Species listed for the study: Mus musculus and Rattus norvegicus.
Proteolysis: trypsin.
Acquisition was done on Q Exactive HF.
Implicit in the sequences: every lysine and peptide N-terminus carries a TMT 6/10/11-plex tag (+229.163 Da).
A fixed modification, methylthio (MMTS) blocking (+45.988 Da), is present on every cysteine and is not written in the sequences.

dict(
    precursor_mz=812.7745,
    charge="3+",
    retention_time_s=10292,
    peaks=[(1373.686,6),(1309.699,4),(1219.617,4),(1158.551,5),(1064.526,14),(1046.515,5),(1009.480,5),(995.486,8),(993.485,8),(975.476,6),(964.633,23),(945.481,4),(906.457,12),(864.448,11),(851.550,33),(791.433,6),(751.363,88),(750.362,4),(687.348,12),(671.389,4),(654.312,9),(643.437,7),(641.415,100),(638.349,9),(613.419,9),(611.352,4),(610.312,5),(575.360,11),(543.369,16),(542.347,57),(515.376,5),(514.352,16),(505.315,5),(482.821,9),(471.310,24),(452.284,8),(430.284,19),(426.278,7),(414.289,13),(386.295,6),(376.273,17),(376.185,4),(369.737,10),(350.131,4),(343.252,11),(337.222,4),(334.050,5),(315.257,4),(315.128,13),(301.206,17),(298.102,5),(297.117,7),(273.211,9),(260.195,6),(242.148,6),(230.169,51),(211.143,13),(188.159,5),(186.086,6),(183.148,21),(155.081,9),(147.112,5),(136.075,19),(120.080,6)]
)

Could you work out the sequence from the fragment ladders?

The precursor's neutral mass is 2435.302 Da, given m/z 812.7745 and charge 3+.

Starting from water plus a proton (19.018), the y series reads from the C-terminus:
y1 376.273: +357.255 = K(+229.16)
y2 505.315: +129.042 = E
y3 654.312: +148.997 = C(+45.99)
y4 751.363: +97.051 = P
y5 864.448: +113.085 = L/I
y6 995.486: +131.038 = M
y7 1158.551: +163.065 = Y
Beyond the last y ion, up to the whole peptide (MH+): 1277.76 = an unassigned stretch

The b ions, taken from the N-terminus, build up from a proton (1.007):
b1 301.206: +300.199 = A with the terminal +229.16
b2 414.289: +113.083 = L/I
b3 471.310: +57.021 = G
b4 542.347: +71.037 = A
b5 641.415: +99.068 = V
b7 851.550: +210.135 = possibly L/I + P
b8 964.633: +113.083 = L/I

Between the cleavages of b 964.633 and y 1158.551, by the precursor mass: 314.13 = possibly Q + W

Partial sequence: ALGAV(210.135 Da)L(314.13 Da)YMLPCEK. I and L are not distinguished.

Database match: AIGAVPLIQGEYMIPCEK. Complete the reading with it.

Gap 210.135 -> PL (210.137)
Gap 314.13 -> QGE (314.123)
Peptide mass: 2435.303 Da (calculated).

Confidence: very strong, 99%
Labelled peaks: 376.273: y1, 505.315: y2, 654.312: y3, 751.363: y4, 376.185: y4^2, 864.448: y5, 995.486: y6, 1158.551: y7, 301.206: b1, 414.289: b2, 471.310: b3, 542.347: b4, 641.415: b5, 851.550: b7, 964.633: b8, 273.211: a1, 386.295: a2, 514.352: a4, 613.419: a5, 183.148: int PL-CO, 186.086: int QG, 211.143: int PL, 242.148: int IQ, 297.117: int QGE-H2O, 315.128: int QGE, 350.131: int GEY, 452.284: int PLIQ, 638.349: int PLIQGE, 136.075: imm(Y), 230.169: intact tag